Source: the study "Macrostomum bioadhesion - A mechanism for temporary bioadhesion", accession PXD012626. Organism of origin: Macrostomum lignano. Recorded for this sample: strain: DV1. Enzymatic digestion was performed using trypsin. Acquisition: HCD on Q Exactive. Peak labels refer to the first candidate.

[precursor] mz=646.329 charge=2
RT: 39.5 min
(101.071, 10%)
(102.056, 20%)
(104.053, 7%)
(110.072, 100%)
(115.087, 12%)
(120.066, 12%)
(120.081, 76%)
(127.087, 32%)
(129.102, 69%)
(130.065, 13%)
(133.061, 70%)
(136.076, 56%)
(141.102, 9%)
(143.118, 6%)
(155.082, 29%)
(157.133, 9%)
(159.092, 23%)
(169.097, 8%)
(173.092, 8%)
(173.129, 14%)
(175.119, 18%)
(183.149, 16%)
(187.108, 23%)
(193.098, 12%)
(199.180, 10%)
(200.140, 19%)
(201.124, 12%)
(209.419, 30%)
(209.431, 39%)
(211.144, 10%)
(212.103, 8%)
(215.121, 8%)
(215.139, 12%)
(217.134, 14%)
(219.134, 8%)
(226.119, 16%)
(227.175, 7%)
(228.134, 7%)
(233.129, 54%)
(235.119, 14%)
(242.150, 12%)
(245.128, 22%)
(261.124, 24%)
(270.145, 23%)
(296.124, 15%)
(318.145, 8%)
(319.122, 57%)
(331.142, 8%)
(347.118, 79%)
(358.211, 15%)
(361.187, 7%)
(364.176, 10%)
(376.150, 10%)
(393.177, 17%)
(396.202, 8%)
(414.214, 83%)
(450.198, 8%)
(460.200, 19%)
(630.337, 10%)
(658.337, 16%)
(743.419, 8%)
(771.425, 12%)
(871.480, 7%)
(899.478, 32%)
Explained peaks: 133.061 (y1), 296.124 (y2), 393.177 (y3), 450.198 (y4), 414.214 (b3), 658.337 (b5), 771.425 (b6), 899.478 (b8), 376.150 (y3-17), 396.202 (b3-18), 630.337 (a5), 871.480 (a8), 226.119 (internal AGP), 242.150 (internal IAG), 318.145 (internal GPY), 358.211 (internal PFI), 110.072 (Imm-H), 120.081 (Imm-F), 136.076 (Imm-Y)
Candidate peptides:
  IYHPFIAGPYN (near certain, 99%)
Mods: none | Formula: C64H86N14O15 | Theoretical neutral mass: 1290.6397 Da | Backbone bonds with an ion: 7 of 10 | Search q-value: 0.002 | Neutral mass: 1290.643 Da | Termini: one end was not made by the enzyme